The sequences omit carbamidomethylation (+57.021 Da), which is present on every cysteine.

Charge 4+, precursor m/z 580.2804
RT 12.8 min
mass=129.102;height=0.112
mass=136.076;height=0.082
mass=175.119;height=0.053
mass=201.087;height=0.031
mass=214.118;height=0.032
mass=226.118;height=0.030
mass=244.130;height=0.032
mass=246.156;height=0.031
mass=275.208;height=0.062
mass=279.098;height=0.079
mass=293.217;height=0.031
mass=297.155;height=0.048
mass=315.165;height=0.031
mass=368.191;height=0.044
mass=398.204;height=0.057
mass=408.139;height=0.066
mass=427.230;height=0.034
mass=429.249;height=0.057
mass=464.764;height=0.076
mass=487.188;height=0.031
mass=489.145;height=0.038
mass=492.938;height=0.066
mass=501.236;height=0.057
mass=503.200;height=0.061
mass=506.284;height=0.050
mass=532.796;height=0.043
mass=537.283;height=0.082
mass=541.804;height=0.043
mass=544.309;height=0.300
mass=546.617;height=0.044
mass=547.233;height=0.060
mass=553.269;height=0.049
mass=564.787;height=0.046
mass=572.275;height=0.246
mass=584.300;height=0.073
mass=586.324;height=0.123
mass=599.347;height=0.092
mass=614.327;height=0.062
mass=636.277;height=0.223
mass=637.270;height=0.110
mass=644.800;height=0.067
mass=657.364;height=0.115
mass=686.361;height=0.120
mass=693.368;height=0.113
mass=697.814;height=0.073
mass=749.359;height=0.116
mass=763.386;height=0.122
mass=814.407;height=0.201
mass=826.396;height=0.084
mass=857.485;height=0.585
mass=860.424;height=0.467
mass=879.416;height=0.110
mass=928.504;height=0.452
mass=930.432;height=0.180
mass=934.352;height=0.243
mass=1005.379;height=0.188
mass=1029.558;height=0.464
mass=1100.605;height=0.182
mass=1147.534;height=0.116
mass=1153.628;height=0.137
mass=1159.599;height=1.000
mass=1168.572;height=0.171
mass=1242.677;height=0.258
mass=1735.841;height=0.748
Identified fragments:
129.102 y1-H2O
214.118 internal AAA
226.118 internal AAT-H2O
244.130 internal AAT
275.208 y2
315.165 internal AAAT
398.204 internal KPGD
429.249 y9(2+)
464.764 y10(2+)
487.188 b5-NH3
506.284 y11-H2O(2+)
541.804 y12-H2O(2+)
544.309 y5
586.324 y13(2+)
657.364 y15(2+)
857.485 y9
934.352 b9
1005.379 b10
1029.558 y11
1100.605 y12
1153.628 y13-H2O
1242.677 y14
Possible peptides:
* FGGNQADDEAAAAATAGGAKPGDKK - 90%
PTMs: none
Molecular formula: C96H152N30O37
Error: -0.4 ppm
Cleavages seen: 10 of 24
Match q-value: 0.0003
Species: Chlamydomonas reinhardtii

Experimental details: The sample analysed here came from Chlamydomonas reinhardtii. Conditions of this sample: material: cells, membrane-enriched pellet; treatment: control (UV-B blocked); time: 16 h; medium: High Salt Medium. enzyme=trypsin. Instrument: Q Exactive HF.